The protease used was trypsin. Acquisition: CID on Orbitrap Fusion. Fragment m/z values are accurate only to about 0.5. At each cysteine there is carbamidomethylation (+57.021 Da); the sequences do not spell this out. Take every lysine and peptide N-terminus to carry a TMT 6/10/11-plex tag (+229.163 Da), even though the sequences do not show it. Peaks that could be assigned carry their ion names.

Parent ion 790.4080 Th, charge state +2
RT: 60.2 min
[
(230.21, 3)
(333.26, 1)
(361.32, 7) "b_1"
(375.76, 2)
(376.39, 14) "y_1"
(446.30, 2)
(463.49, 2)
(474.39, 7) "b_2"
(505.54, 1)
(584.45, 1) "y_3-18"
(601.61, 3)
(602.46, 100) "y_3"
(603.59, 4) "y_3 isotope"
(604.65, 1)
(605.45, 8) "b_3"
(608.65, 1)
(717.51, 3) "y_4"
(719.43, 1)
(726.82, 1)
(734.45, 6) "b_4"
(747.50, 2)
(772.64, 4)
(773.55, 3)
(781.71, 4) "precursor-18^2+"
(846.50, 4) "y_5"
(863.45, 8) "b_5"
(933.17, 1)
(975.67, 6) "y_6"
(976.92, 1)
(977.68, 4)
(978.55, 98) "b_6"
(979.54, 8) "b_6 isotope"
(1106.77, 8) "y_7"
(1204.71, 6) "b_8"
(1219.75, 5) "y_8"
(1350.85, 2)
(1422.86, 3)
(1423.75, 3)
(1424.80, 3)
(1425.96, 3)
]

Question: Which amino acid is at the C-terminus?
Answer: It is lysine (K).

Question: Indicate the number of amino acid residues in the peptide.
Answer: The peptide is 9 residues long.

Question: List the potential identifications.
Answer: MLMEEDPEK (99%)